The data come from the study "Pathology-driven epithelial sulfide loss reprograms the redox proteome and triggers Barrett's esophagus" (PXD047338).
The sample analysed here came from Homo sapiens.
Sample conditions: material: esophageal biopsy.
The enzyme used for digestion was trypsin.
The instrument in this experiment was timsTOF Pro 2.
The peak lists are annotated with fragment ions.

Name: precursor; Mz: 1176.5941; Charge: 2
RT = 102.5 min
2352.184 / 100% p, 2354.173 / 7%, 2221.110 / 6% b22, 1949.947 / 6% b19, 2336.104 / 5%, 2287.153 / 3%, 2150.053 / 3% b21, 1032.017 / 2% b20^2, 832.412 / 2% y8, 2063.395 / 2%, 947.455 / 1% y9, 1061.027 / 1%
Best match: KVADALTNAVAHVDDM[Oxidation]PNALSAL
How sure: likely, 75%
Also possible: KVADALTNAVAHVDDMP[Oxidation]NALSAL, long shot, 10%
Too few site-determining ions to place the modification firmly.
Protein: Hemoglobin subunit alpha (HBA1, P69905)
Location: 62-84
Species: Homo sapiens